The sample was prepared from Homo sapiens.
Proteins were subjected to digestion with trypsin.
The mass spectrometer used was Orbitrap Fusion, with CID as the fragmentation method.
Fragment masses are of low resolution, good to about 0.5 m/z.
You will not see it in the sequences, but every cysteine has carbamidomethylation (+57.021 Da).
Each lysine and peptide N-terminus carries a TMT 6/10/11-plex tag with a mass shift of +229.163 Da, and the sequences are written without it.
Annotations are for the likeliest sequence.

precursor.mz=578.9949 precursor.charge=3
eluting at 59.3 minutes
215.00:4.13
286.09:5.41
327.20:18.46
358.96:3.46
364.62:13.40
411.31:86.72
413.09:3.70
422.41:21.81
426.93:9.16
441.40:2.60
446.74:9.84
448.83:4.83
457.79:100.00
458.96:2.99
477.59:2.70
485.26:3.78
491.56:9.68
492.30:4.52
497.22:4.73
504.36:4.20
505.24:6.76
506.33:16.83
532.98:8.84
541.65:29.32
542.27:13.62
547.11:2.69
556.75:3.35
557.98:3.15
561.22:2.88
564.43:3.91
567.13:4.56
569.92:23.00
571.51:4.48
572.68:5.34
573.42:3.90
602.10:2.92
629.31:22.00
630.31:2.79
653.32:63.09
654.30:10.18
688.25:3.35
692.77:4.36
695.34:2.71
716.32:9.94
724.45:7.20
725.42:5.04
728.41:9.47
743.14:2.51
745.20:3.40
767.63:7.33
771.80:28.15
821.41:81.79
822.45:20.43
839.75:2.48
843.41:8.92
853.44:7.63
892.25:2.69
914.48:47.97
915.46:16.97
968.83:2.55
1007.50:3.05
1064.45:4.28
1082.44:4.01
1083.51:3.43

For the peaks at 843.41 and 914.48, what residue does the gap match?
Gap of 71.07 observed, consistent with residue mass 71.04 for alanine (A).

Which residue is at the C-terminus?
R, that is, arginine.

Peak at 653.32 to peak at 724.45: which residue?
The separation is 71.13, consistent with alanine (A) at residue mass 71.04.

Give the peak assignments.
485.26  y5
653.32  y7
327.20  y7 2+
724.45  y8
821.41  y9
411.31  y9 2+
446.74  y10 2+
1007.50  y11
504.36  y11 2+
629.31  b5
728.41  b6
843.41  b7
422.41  b7 2+
914.48  b8
457.79  b8 2+
506.33  b9 2+
541.65  b10 2+
532.98  b10-H2O 2+
771.80  b16-H2O 2+
630.31  b5 isotope
654.30  y7 isotope
822.45  y9 isotope
915.46  b8 isotope

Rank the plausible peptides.
ASAGLVDAPAPAPAAAR - firm, 99%